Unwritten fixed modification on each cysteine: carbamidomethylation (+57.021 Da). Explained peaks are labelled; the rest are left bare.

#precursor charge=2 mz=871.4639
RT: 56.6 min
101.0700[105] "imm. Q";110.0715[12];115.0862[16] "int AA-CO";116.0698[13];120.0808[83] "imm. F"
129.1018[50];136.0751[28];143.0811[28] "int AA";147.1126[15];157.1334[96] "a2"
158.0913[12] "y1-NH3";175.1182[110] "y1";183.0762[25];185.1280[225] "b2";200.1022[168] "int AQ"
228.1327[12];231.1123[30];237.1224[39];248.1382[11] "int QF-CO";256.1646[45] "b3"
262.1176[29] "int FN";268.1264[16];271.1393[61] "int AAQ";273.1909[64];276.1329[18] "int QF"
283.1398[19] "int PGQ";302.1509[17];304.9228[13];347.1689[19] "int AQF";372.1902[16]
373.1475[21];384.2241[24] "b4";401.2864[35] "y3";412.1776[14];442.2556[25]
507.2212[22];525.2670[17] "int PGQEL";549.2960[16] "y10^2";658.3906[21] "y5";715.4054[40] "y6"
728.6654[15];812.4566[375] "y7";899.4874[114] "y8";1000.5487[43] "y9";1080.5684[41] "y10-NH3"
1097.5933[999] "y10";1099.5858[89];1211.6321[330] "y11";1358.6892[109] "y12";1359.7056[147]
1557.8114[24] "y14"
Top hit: LAAQFNPTSPGQELLR
Match probability: 99%
Alternative assignments: none in contention
Modifications: none; Elemental formula: C77H124N22O24; Calculated monoisotopic mass: 1740.9159 Da; Matched intensity: 83%; Bond coverage: 12 of 15; Protein: ABC3 transporter permease protein domain-containing protein (HMPREF9195_02081, A0AA87NNP9); Residues: 257-272; Measured neutral mass: 1740.913 Da

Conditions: Conditions of this sample: material: cell pellet. Digest: trypsin. Acquisition instrument: Q Exactive.